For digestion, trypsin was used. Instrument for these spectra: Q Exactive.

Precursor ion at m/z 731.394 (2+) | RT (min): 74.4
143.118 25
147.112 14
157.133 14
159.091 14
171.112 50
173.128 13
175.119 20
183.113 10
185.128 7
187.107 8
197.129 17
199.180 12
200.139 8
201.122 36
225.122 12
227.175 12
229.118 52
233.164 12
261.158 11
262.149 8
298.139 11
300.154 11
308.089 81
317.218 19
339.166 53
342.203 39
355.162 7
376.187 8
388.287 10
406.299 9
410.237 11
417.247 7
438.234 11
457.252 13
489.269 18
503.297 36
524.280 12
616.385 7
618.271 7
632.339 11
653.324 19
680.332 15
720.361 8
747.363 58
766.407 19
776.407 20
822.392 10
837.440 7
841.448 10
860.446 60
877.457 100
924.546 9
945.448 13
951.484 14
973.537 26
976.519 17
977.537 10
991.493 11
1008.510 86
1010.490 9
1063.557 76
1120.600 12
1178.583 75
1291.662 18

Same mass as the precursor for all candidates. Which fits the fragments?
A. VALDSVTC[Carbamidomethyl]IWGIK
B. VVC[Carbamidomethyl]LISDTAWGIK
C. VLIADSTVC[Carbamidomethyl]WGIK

A, namely VALDSVTC[Carbamidomethyl]IWGIK. Series b and y, matched ions: 11 for A, 4 for B and 3 for C.

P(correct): 0.99
Assigned peaks: 147.112 [y1] | 317.218 [y3] | 503.297 [y4] | 616.385 [y5] | 776.407 [y6] | 877.457 [y7] | 976.519 [y8] | 1063.557 [y9] | 1178.583 [y10] | 1291.662 [y11] | 171.112 [b2] | 143.118 [a2] | 300.154 [int(ALD)] | 159.091 [immonium W]